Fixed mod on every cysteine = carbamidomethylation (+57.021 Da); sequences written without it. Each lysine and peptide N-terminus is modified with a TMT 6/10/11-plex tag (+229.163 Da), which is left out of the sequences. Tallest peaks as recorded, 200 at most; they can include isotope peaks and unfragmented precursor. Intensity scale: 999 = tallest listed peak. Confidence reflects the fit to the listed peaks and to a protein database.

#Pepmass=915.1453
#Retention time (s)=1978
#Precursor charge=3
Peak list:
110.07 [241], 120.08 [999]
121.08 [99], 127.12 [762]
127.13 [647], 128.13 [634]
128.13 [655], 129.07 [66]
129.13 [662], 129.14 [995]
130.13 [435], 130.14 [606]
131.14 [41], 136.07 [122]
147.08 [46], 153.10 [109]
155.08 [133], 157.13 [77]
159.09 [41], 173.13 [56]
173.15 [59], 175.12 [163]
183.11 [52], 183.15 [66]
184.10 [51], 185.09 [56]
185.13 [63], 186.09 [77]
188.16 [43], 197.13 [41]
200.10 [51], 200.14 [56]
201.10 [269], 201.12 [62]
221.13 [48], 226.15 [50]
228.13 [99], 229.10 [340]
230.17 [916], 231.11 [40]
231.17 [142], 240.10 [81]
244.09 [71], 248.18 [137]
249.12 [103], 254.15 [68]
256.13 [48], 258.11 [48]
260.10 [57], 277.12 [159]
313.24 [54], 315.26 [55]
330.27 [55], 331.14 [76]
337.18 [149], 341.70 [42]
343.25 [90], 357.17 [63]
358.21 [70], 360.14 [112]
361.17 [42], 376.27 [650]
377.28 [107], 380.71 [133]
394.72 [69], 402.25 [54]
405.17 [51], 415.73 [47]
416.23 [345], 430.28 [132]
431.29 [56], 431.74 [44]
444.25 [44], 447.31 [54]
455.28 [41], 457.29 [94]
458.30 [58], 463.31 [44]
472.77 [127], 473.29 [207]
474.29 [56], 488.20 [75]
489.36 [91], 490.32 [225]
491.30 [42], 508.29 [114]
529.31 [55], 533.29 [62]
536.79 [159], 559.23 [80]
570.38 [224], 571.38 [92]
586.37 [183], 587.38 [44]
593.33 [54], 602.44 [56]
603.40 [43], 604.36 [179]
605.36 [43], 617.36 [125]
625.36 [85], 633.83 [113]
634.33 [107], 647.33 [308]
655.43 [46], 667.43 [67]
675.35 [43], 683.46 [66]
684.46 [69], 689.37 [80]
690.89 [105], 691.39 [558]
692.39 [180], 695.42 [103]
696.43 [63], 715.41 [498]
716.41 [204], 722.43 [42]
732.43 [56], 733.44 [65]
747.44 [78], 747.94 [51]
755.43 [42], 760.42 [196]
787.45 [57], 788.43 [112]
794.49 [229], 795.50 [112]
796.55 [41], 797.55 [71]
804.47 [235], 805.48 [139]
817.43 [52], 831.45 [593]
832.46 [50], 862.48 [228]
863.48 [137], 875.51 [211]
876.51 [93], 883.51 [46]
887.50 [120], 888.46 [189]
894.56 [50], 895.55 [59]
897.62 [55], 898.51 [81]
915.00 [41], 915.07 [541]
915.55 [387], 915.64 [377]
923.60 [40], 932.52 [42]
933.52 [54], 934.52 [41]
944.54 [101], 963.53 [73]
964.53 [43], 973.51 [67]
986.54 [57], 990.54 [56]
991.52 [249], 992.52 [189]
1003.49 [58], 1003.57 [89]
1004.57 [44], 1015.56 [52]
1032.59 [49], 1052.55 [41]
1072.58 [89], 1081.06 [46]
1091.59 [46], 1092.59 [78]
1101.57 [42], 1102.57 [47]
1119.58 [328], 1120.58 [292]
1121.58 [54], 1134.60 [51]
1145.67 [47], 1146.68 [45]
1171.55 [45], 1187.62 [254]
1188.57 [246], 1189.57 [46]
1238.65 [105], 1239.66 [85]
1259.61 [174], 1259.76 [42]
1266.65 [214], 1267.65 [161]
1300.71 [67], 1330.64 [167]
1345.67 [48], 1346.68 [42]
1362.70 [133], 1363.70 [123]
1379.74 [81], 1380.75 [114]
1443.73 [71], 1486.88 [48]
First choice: ATMNLALAGDILAAGQDAQCQLLR
P(correct): 0.99
Chemical formula: C113[13C]4H200N33[15N]O37S2
Annotated peaks:
127.12: reporter
127.13: reporter
128.13: reporter
128.13: reporter
129.13: reporter
129.14: reporter
130.13: reporter
130.14: reporter
131.14: reporter
175.12: y1
230.17: tag ion
231.17: tag ion M+1
402.25: b2
533.29: b3
647.33: b4
689.37: y5
760.42: b5
817.43: y6
831.45: b6
832.46: b6 M+1
888.46: y7
944.54: b7
1003.49: y8
1015.56: b8
1072.58: b9
1171.55: y10-NH3
1187.62: b10
1188.57: y10
1189.57: y10 M+1
1259.61: y11
1300.71: b11
1330.64: y12
1443.73: y13

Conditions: The protease here was trypsin. Ions fragmented via HCD.